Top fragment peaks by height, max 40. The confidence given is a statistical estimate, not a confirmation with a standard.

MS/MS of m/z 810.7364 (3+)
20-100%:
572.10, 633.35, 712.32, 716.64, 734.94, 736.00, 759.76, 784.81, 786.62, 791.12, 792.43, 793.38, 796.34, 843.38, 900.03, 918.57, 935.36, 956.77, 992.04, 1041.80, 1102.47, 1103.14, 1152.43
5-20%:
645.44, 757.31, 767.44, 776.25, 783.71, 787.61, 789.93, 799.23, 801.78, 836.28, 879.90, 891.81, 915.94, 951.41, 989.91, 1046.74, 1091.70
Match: (+57.02)-YEVLALLYHEPPEDDKASQR
Estimated confidence: doubtful
Alternatives: YE(+57.02)VLALLYHEPPEDDKASQR (doubtful)
Measured neutral mass: 2429.187 Da
What each peak is (first sequence): 572.10 y10^2 | 786.62 y13^2 | 843.38 y14^2 | 935.36 y16^2 | 633.35 b5

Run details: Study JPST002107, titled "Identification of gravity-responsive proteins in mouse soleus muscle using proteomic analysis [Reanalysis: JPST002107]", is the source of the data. Sample from Mus musculus. Sample details: strain: C57BL/6J; material: soleus muscle; treatment: hypergravity. The sample was digested using trypsin. What were the spectra measured on? LTQ Orbitrap Elite. Fragment m/z values are accurate only to about 0.5.